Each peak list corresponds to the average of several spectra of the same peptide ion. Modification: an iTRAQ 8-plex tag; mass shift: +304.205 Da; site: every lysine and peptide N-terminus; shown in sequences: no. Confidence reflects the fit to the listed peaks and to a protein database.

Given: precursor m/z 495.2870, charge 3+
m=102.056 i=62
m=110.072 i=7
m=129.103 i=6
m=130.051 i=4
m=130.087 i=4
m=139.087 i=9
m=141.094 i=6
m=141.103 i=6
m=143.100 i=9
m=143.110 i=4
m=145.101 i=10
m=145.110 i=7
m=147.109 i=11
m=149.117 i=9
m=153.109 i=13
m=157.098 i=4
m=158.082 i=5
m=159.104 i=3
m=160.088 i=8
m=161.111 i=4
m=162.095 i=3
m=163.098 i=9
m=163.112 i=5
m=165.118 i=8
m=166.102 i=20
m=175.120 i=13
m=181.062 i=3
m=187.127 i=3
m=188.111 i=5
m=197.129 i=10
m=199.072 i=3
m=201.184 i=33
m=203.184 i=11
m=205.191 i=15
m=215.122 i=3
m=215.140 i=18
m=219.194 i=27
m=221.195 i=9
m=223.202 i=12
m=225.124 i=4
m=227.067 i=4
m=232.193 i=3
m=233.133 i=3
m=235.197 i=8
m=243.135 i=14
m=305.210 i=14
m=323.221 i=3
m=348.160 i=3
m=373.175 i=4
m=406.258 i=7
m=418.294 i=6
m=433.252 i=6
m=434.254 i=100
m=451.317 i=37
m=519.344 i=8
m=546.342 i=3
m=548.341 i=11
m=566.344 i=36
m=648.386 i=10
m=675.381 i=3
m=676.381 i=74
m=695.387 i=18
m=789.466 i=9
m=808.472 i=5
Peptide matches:
1. EIELEDK - 0.99
Mods: only the fixed ones
Molecular formula: C51[13C]14H110N14[15N]2O22
Calculated monoisotopic mass: 1482.8391 Da
Intensity explained: 50%
From protein: Chaperonin GroEL (groEL, P0A6F5)
Species: Escherichia coli
Peak annotations: 451.317 = y1 | 566.344 = y2 | 695.387 = y3 | 808.472 = y4 | 434.254 = b1 | 676.381 = b3 | 789.466 = b4 | 548.341 = y2-H2O | 406.258 = a1 | 519.344 = a2 | 648.386 = a3 | 102.056 = E immonium | 305.210 = intact tag

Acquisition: This sample is of Escherichia coli origin. Acquired with HCD fragmentation.